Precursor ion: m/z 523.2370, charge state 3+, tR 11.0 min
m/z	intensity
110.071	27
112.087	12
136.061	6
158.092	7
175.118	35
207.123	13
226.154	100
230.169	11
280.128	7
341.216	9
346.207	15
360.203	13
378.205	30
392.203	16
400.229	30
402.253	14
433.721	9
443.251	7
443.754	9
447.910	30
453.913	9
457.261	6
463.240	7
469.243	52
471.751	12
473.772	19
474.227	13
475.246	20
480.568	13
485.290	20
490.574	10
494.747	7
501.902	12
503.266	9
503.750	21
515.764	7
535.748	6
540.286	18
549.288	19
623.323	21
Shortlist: {"[+229.1629]-TAM[+15.9949]PHM[+15.9949]AS[+79.9663]PQR": 0.99}
Elemental formula: C58[13C]4H104N18[15N]O22PS2; Calculated mass: 1566.6887 Da; Mass error: +0.3 ppm; Matched intensity: 34%; Backbone bonds with an ion: 5 of 10; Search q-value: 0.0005; From protein: Msx2-interacting protein (si:ch1073-335m2.2, F1Q618); Residues: 2889-2899; Order not fixed by the main ion series: T1-A2, P4-H5, M6-S8, P9-Q10
Fragment matches: imm. H = 110.07, imm. R-NH3 = 112.09, y(1)-NH3 = 158.09, y(1) = 175.12, cleaved tag = 230.17, b(5)++ = 392.20, y(3) = 400.23, b(2) = 402.25, b(3)-CH4SO = 485.29, p-H3PO4+++ = 490.57, p-CH4SO+++ = 501.90, b(8)-H3PO4++ = 535.75, y(5)-H3PO4 = 540.29, b(3) = 549.29

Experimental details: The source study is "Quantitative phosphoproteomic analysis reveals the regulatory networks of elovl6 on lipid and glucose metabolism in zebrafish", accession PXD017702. Species: Danio rerio. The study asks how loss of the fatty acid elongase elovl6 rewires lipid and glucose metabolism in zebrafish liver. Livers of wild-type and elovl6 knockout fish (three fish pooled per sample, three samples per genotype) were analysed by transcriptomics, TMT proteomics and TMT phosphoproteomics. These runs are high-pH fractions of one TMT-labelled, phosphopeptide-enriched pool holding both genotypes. Experimental condition: material: liver; extract: IMAC phosphopeptide enrichment; tmt mix: wild type and elovl6 knockout livers. Digest: trypsin. The mass spectrometer used was Q Exactive Plus, with HCD as the fragmentation method.